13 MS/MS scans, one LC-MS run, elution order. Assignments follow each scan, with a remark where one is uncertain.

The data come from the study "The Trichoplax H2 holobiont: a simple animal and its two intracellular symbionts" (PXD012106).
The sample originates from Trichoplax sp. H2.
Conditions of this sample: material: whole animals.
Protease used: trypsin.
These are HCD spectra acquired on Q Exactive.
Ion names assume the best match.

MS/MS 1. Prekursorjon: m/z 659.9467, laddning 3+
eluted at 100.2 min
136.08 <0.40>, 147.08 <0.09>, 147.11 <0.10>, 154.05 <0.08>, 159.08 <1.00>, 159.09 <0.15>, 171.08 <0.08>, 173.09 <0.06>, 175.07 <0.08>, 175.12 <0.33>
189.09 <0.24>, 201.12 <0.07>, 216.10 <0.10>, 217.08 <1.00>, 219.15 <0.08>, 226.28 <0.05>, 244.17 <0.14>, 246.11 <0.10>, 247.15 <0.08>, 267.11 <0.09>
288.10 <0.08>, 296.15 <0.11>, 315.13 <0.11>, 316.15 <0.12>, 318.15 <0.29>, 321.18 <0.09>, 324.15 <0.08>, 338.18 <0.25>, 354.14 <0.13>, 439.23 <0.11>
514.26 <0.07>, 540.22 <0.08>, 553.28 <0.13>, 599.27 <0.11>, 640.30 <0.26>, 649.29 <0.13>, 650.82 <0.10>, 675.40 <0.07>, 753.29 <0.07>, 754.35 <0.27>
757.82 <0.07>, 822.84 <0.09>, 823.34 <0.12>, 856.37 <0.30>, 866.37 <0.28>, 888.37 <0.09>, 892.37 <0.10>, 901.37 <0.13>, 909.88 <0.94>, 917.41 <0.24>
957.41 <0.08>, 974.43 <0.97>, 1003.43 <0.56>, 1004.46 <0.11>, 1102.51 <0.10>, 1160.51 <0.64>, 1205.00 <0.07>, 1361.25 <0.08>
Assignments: 175.12 [y1], 338.18 [y2], 439.23 [y3], 553.28 [y4], 640.30 [y5], 754.35 [y6], 917.41 [y7], 974.43 [y8], 1160.51 [y9], 649.29 [y10(2+)], 822.84 [y13(2+)], 866.37 [y14(2+)], 909.88 [y15(2+)], 159.08 [b2], 246.11 [b3], 957.41 [y8-NH3], 901.37 [y15-NH3(2+)], 315.13 [b4-H2O], 147.08 [int(SS-CO)], 175.07 [int(SS)], 189.09 [int(SE-CO)], 216.10 [int(NT)], 217.08 [int(SE)], 267.11 [int(EH)], 296.15 [int(HW-CO)], 324.15 [int(HW)], 354.14 [int(SEH)], 540.22 [int(SEHW)], 136.08 [imm(Y)], 159.09 [imm(W)], 823.34 [y13(2+) 13C]
Candidate: SASSMSEHWGYNSNTYR picked at isotope +1, 0.99
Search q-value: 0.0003
Order not fixed by the main ion series: S1-A2, M5-E7

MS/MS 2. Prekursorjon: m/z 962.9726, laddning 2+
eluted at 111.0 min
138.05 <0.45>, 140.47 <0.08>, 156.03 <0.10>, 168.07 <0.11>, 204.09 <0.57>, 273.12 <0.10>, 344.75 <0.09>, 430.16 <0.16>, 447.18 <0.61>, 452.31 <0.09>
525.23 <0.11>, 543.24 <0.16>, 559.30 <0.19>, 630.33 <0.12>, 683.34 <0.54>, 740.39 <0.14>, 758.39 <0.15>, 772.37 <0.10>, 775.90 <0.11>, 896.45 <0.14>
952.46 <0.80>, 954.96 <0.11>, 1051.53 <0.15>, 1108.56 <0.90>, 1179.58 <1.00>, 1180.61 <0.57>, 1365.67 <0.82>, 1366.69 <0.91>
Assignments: 559.30 [y7], 630.33 [y8], 758.39 [y9], 952.46 [y11], 1051.53 [y12], 1108.56 [y13], 1179.58 [y14], 1365.67 [y15], 683.34 [y15(2+)], 447.18 [b5], 430.16 [b5-NH3], 543.24 [b6-NH3], 273.12 [int(SNA)], 1366.69 [y15 13C]
Candidate: SSSNAIWAGVGHQAAAGGGAR, 0.90
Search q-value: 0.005
Termini: one end was not made by the enzyme
Order not fixed by the main ion series: S1-A5, G11-H12, A15-R21

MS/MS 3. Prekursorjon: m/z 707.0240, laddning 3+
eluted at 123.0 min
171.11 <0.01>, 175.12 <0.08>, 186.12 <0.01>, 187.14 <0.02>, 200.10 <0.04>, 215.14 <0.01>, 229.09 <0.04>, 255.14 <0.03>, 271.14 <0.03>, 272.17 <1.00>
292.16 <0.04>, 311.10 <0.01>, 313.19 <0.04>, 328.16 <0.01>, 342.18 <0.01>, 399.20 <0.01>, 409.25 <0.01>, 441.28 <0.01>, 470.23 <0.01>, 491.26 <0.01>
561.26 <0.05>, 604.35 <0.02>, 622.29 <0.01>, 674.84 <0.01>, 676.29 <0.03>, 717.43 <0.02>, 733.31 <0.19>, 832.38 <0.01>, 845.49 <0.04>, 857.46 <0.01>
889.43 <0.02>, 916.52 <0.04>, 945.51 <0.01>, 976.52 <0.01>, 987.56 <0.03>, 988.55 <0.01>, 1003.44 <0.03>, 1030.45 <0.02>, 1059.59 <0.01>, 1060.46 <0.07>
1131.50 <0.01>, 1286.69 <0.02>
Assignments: 175.12 [y1], 272.17 [y2], 561.26 [y5], 676.29 [y6], 733.31 [y7], 832.38 [y8], 1003.44 [y10], 1060.46 [y11], 1131.50 [y12], 292.16 [b2], 491.26 [b4], 604.35 [b5], 717.43 [b6], 845.49 [b8], 916.52 [b9], 987.56 [b10], 1286.69 [b14], 255.14 [y2-NH3], 171.11 [int(LG)], 200.10 [int(QA)], 229.09 [int(GGN)], 271.14 [int(GNV)], 313.19 [int(QAL)], 328.16 [int(GGNV)], 441.28 [int(KQAL)]
Candidate: YKQALLGAAAAGGNVGDSSDPR picked at isotope +1, 0.99
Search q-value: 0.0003
Order not fixed by the main ion series: Y1-K2, Q3-A4, G7-A8, G13-N14, S18-D20

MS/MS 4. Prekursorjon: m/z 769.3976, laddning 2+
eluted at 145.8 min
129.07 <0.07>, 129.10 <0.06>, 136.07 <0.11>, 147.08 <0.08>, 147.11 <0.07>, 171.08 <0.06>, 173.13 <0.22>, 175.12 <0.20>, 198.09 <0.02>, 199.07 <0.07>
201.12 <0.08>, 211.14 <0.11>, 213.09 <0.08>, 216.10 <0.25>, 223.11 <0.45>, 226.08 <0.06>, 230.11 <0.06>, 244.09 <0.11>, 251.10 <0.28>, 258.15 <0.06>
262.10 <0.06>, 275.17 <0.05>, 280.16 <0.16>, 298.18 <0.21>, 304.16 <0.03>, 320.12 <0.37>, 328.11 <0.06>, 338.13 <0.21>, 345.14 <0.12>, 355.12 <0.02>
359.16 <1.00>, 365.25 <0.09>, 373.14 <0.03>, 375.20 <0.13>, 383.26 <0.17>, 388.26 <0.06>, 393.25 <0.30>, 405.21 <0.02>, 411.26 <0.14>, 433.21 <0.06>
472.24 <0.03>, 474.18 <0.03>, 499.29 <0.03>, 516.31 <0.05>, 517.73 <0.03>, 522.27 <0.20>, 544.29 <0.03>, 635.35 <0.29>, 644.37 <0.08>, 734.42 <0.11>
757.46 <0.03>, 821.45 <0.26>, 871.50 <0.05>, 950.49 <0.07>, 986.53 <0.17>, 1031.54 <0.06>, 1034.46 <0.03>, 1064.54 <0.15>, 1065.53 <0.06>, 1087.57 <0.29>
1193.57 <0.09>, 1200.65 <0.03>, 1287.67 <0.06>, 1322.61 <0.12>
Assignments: 147.11 [y1], 275.17 [y2], 388.26 [y3], 516.31 [y4], 644.37 [y5], 757.46 [y6], 871.50 [y7], 986.53 [y8], 1087.57 [y9], 544.29 [y9(2+)], 1200.65 [y10], 1287.67 [y11], 251.10 [b2], 338.13 [b3], 129.10 [y1-H2O], 258.15 [y2-NH3], 499.29 [y4-NH3], 635.35 [y11-H2O(2+)], 320.12 [b3-H2O], 433.21 [b4-H2O], 223.11 [a2], 136.07 [imm(Y)]
Candidate: SYSITN(deam)NIQQIQK, 0.95
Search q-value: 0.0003
Order not fixed by the main ion series: S1-Y2

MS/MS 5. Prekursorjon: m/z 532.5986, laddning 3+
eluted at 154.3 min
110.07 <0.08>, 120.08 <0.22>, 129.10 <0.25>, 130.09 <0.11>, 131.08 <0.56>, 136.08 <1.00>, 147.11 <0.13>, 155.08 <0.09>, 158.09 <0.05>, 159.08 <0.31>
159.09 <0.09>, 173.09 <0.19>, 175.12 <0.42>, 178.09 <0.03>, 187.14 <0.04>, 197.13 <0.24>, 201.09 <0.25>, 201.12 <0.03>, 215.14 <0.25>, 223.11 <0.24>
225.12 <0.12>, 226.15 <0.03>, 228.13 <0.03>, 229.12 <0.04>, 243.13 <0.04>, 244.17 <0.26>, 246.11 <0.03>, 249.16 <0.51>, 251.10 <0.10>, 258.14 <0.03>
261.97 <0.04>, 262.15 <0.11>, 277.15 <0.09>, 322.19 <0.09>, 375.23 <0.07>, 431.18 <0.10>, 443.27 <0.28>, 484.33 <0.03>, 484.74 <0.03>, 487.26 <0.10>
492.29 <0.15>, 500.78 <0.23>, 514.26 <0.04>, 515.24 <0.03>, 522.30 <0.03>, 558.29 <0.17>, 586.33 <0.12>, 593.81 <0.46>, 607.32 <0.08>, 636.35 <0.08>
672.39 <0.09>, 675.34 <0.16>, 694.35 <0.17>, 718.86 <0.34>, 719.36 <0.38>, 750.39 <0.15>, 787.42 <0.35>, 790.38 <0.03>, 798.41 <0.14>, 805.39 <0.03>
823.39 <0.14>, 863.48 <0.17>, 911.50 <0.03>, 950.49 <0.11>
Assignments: 175.12 [y1], 443.27 [y7(2+)], 500.78 [y8(2+)], 558.29 [y9(2+)], 593.81 [y10(2+)], 675.34 [y11(2+)], 718.86 [y12(2+)], 159.08 [b2], 246.11 [b3], 158.09 [y1-NH3], 131.08 [a2], 136.08 [imm(Y)], 719.36 [y12(2+) 13C]
Candidate: SASYADDVVNEIRR picked at isotope +1, 0.99
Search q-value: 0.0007
Order not fixed by the main ion series: S1-A2, V8-R13

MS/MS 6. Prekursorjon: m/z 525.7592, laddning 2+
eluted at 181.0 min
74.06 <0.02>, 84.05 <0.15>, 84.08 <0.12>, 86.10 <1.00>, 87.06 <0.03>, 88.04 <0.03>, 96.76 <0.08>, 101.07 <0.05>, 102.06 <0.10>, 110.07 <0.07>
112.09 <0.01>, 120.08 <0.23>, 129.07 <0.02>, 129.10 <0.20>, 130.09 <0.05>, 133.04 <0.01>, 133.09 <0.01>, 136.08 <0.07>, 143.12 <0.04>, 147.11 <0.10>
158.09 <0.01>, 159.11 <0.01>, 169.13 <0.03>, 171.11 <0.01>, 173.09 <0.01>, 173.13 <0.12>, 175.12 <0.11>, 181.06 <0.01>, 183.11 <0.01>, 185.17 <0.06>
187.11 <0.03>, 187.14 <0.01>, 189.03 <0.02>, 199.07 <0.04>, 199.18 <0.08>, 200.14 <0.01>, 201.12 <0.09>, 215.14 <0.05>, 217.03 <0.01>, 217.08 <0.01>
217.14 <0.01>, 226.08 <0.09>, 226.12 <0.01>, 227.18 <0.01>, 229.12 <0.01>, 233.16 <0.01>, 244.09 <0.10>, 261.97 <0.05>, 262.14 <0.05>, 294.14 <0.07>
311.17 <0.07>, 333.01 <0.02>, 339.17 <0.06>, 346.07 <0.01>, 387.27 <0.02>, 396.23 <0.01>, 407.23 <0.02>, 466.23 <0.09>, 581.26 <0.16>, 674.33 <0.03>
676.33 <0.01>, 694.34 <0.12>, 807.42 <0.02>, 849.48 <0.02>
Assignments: 147.11 [y1], 262.14 [y2], 466.23 [y4], 581.26 [y5], 694.34 [y6], 807.42 [y7], 244.09 [b2], 129.10 [y1-H2O], 130.09 [y1-NH3], 676.33 [y6-H2O], 226.08 [b2-H2O], 339.17 [b3-H2O], 102.06 [a1], 199.18 [int(IL-CO)], 201.12 [int(LN(deam)-CO)], 227.18 [int(IL)], 229.12 [int(LN(deam))], 84.05 [imm(E-H2O)], 84.08 [imm(K-NH3)], 86.10 [imm(L/I)], 87.06 [imm(N)], 88.04 [imm(D)], 120.08 [imm(F)]
Candidate: ENILN(deam)GFDK, 0.99
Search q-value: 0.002
Order not fixed by the main ion series: E1-N2, G6-F7

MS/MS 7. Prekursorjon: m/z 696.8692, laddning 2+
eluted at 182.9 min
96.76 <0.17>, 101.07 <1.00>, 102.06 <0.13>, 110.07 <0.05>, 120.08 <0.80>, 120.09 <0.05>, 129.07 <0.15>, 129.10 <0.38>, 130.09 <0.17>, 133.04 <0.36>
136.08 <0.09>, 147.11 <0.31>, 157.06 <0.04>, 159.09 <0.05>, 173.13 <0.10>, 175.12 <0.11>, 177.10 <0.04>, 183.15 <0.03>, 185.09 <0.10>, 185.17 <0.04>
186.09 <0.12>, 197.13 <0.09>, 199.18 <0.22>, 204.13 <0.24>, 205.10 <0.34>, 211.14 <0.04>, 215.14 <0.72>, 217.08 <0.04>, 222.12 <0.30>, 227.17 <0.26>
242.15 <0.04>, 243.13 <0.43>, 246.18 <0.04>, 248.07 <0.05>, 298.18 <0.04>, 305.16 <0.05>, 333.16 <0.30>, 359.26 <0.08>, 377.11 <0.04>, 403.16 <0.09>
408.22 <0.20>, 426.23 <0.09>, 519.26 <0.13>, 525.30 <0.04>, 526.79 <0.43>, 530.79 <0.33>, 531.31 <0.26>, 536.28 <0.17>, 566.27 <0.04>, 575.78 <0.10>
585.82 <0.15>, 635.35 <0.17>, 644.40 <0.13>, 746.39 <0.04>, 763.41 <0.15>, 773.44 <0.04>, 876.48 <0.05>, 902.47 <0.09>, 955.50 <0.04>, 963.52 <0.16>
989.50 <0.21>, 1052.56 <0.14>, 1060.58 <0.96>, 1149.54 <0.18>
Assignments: 147.11 [y1], 204.13 [y2], 408.22 [y4], 536.28 [y5], 635.35 [y6], 763.41 [y7], 876.48 [y8], 963.52 [y9], 1060.58 [y10], 530.79 [y10(2+)], 205.10 [b2], 333.16 [b3], 129.10 [y1-H2O], 130.09 [y1-NH3], 519.26 [y5-NH3], 746.39 [y7-NH3], 585.82 [y11-H2O(2+)], 177.10 [a2], 305.16 [a3], 298.18 [int(PSI)], 426.23 [int(QPSI)], 525.30 [int(PSIQV)], 101.07 [imm(Q)], 120.08 [imm(F)]
Candidate: FGQPSIQVQGFGK, 0.75 or something else, 0.25

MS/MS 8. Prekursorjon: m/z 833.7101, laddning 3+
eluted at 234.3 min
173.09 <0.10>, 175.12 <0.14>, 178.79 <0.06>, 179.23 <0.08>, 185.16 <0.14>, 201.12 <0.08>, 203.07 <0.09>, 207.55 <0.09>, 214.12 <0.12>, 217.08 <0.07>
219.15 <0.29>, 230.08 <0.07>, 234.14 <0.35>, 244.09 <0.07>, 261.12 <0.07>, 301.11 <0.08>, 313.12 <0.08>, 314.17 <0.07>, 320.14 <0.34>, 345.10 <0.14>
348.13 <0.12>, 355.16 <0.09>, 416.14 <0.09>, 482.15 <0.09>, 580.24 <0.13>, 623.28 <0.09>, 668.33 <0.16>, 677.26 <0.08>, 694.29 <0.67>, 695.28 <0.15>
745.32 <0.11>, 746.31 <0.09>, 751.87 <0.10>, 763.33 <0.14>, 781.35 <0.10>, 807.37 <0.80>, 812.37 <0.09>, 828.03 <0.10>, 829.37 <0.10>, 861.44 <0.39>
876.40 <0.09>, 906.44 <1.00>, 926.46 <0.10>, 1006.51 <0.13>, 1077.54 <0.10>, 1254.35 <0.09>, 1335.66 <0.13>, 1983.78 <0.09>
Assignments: 234.14 [y2], 580.24 [y5], 694.29 [y6], 807.37 [y7], 906.44 [y8], 173.09 [b2], 763.33 [b7], 876.40 [b8], 677.26 [y6-NH3], 745.32 [b7-H2O], 746.31 [b7-NH3], 203.07 [int(DS)], 214.12 [int(NV)], 230.08 [int(ND)], 244.09 [int(QD)], 301.11 [int(AND)], 345.10 [int(NDD)], 416.14 [int(ANDD)]
Candidate: TANDDFVIGQDDSNVVLNC(cam)ADSK picked at isotope +2, 0.85 or something else, 0.15
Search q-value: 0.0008
Order not fixed by the main ion series: T1-A2, N3-V7, G9-V15, C19-D21, S22-K23

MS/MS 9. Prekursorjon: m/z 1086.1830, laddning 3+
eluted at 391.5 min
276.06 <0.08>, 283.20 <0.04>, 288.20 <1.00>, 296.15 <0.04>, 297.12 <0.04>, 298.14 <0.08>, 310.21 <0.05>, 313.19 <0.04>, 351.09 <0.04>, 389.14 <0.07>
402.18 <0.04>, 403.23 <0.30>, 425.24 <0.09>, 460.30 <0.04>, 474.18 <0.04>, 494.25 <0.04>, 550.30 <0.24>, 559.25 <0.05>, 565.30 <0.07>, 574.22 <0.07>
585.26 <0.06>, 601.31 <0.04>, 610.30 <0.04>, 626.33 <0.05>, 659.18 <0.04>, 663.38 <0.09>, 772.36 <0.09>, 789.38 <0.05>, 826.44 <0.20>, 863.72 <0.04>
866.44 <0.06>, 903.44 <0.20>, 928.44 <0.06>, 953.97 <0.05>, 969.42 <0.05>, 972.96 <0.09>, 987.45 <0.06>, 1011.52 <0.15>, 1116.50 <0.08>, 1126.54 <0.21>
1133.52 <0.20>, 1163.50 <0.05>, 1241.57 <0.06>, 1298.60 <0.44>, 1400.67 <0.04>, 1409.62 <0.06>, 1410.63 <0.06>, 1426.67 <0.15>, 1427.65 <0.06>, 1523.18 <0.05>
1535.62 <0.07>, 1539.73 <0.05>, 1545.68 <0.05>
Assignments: 288.20 [y2], 403.23 [y3], 550.30 [y4], 663.38 [y5], 826.44 [y6], 1011.52 [y8], 1126.54 [y9], 1241.57 [y10], 1298.60 [y11], 1426.67 [y12], 1539.73 [y13], 313.19 [b3], 626.33 [b6], 789.38 [b7], 903.44 [b8], 1133.52 [b10], 1409.62 [y12-NH3], 772.36 [b7-NH3], 987.45 [b9-NH3], 1116.50 [b10-NH3], 276.06 [int(DC(cam))], 310.21 [int(PIV)], 402.18 [int(C(cam)LQ)], 425.24 [int(PIVD)], 1410.63 [y12-NH3 13C]
Candidate: QAIGQQYNTEPIVDC(cam)LQGDN(deam)GQYLFDIR, 0.99
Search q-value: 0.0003
Order not fixed by the main ion series: Q1-I3, G4-Q6, T9-E10, P11-C15, G21-Q22, I27-R28

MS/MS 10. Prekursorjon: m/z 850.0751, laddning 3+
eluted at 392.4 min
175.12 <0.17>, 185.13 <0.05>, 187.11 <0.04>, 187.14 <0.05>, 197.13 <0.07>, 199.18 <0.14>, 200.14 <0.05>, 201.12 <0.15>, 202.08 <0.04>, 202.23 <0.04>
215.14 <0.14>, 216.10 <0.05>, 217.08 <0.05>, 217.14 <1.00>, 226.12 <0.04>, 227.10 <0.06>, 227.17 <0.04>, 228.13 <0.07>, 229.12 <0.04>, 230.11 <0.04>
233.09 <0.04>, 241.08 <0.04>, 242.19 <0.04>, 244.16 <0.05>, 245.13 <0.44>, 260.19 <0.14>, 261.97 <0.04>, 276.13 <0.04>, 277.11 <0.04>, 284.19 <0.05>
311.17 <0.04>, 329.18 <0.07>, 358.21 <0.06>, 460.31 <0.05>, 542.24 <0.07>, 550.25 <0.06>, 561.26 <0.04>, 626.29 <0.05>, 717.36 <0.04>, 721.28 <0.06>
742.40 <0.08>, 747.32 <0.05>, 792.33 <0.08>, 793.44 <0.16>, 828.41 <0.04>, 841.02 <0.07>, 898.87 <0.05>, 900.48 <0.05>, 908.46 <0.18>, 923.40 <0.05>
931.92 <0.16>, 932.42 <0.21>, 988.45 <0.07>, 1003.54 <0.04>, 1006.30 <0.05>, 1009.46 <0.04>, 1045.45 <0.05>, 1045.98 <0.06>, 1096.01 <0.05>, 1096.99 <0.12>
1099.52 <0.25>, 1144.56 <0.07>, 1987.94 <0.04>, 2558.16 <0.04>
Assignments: 260.19 [y2], 187.14 [y3(2+)], 460.31 [y4], 793.44 [y7], 908.46 [y8], 931.92 [y16(2+)], 988.45 [y17(2+)], 1096.01 [y19(2+)], 245.13 [b2], 358.21 [b3], 242.19 [y2-H2O], 923.40 [y16-NH3(2+)], 217.14 [a2], 197.13 [int(IT-H2O)], 199.18 [int(II-CO)], 200.14 [int(NL-CO)], 201.12 [int(SL)], 202.08 [int(NS)], 215.14 [int(IT)], 216.10 [int(TN)], 217.08 [int(ES)], 227.17 [int(II)], 228.13 [int(NL)], 277.11 [int(FE)], 311.17 [int(ITN-H2O)], 329.18 [int(ITN)], 932.42 [y16(2+) 13C]
Candidate: MIITNLNQDNSC(cam)HVN(deam)GFESLLK, 0.90
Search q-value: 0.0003
Order not fixed by the main ion series: M1-I2, T4-N5, N7-V14, G16-E18, L21-K22

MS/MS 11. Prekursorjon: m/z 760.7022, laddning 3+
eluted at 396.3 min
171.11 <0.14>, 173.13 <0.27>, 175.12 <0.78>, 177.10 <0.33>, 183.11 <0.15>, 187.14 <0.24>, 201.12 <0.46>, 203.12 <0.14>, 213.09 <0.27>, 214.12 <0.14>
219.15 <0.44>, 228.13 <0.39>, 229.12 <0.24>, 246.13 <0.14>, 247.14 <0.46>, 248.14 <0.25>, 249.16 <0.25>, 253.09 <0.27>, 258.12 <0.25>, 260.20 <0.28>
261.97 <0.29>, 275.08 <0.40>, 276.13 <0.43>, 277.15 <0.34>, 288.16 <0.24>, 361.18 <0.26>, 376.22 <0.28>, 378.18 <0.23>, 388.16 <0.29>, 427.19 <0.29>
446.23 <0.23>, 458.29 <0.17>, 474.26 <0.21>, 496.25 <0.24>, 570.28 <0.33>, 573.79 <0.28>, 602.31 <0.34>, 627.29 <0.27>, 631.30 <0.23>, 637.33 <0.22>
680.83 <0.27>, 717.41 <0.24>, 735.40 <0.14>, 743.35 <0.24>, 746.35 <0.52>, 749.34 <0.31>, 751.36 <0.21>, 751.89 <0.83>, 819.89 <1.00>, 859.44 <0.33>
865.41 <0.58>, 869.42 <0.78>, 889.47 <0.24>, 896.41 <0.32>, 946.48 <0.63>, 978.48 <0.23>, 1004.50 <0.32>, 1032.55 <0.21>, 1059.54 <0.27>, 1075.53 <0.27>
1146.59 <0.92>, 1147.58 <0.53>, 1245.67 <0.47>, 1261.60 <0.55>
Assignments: 175.12 [y1], 361.18 [y3], 749.34 [y7], 896.41 [y8], 276.13 [b2], 496.25 [y9-H2O(2+)], 258.12 [b2-H2O], 978.48 [b9-H2O], 248.14 [a2]
Candidate: QFHSIAPNTAAMLFSVDSEGR picked at isotope +2, 0.60 or something else, 0.40

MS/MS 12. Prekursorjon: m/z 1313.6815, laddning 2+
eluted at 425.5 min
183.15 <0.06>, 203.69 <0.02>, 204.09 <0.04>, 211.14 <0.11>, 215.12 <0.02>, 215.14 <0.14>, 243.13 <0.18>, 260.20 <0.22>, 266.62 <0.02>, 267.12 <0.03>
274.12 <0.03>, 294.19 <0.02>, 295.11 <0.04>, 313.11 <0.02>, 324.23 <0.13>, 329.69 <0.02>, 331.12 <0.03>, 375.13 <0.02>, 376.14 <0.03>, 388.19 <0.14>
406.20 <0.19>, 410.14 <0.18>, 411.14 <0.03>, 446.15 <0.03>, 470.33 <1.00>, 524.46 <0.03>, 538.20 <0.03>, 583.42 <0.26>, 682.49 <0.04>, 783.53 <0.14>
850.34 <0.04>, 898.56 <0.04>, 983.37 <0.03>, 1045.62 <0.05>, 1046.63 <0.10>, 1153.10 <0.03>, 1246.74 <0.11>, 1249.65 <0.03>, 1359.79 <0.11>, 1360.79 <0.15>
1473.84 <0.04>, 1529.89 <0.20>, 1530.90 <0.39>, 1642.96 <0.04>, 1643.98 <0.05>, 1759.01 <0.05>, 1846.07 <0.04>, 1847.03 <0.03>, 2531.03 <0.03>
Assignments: 260.20 [y2], 470.33 [y4], 583.42 [y5], 682.49 [y6], 783.53 [y7], 898.56 [y8], 1045.62 [y9], 1359.79 [y12], 1529.89 [y14], 1642.96 [y15], 243.13 [b2], 406.20 [b3], 388.19 [b3-H2O], 215.14 [a2], 183.15 [int(LP-CO)], 211.14 [int(LP)], 267.12 [int(YM-CO)], 295.11 [int(YM)], 313.11 [int(DQS-H2O)], 324.23 [int(LPI)], 331.12 [int(DQS)], 375.13 [int(MDQ)], 410.14 [int(YMD)], 446.15 [int(DQSD)], 538.20 [int(YMDQ)], 1046.63 [y9 13C], 1360.79 [y12 13C], 1530.90 [y14 13C]
Candidate: ELYMDQSDIGLNSLFDTVLPIIK picked at isotope +2, 0.90 or ELYMDQ(deam)SDIGLNSLFDTVLPIIK picked at isotope +1, 0.10
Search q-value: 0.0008
Order not fixed by the main ion series: E1-L2, M4-D8, G10-L11, N12-L14, P20-I21, I22-K23

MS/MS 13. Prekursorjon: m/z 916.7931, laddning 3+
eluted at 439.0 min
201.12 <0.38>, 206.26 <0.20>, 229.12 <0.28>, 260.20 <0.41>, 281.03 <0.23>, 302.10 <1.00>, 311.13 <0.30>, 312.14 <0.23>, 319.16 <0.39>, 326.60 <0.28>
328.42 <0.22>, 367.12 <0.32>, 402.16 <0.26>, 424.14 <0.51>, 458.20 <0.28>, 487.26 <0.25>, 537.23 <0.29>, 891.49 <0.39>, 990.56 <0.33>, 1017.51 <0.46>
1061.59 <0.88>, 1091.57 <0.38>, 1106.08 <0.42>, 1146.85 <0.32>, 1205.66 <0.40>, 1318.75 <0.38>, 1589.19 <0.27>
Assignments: 260.20 [y2], 891.49 [y8], 990.56 [y9], 1061.59 [y10], 302.10 [b3]
Candidate: ADDIN(deam)GQIEWAMDLLAVNFGAEILK picked at isotope +1, 0.55 or something else, 0.45